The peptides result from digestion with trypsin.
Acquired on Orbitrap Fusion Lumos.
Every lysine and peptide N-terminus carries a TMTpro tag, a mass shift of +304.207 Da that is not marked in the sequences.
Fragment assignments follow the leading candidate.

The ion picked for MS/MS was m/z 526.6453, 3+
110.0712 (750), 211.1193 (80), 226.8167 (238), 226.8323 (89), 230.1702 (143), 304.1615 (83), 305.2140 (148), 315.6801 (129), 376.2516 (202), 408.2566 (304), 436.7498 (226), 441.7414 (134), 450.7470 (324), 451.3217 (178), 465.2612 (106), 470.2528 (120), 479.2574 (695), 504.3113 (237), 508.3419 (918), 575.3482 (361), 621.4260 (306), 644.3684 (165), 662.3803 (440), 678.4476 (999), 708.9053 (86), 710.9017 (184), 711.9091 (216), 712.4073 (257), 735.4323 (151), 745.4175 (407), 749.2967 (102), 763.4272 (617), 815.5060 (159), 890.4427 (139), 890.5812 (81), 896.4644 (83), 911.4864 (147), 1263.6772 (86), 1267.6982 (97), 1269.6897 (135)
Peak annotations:
451.3217 y1 +K
508.3419 y2 +G
621.4260 y3 +I
678.4476 y4 +G
815.5060 y5 +H
408.2566 y5++
376.2516 b1 +A
504.3113 b2 +Q
575.3482 b3 +A
662.3803 b4 +S
763.4272 b5 +T
450.7470 b6++ +H
479.2574 b7++ +G
644.3684 b4-H2O
745.4175 b5-H2O
441.7414 b6-H2O++
470.2528 b7-H2O++
735.4323 a5
110.0712 imm H
305.2140 intact tag
Ranked matches:
1) AQASTHGIGK [99%]
Modified residues: only the fixed ones
Backbone bonds with an ion: 9 of 9